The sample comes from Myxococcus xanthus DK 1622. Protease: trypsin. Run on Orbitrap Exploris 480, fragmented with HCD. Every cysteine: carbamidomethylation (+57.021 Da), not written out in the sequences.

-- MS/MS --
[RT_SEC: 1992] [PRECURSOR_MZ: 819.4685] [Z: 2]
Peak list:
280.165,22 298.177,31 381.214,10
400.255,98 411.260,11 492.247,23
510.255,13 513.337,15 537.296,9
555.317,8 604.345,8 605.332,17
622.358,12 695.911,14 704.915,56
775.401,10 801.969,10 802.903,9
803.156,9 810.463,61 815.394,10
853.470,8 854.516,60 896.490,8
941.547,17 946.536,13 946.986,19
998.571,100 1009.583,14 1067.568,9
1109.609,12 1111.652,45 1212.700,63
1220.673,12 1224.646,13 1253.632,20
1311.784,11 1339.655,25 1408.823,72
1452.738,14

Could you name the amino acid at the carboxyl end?
K = lysine.

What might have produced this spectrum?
{"QTPVTLGSPLMLPVGK": "almost certain"}

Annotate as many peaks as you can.
998.57 y10 | 400.26 y4 | 1408.82 y14 | 1212.70 y12 | 810.46 precursor-H2O++ | 854.52 y8 | 704.92 y14++ | 1111.65 y11 | 298.18 internal TPV | 280.17 internal TPV-H2O | 941.55 y9 | 513.34 y5 | 695.91 y14-H2O++ | 510.26 b5-NH3 | 622.36 b6-H2O | 1220.67 b12-H2O | 411.26 internal PVTL | 555.32 internal PVTLGS

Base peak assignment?
What appears at m/z 998.571 is y10, namely the last 10 residues (GSPLMLPVGK), charge 1+.

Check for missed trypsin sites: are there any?
There are none.

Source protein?
Serine/threonine protein kinase (MXAN_4700, Q1D3A7), residues 893 to 908.

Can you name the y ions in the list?
y4, y5, y8, y9, y10, y11, y12 and y14.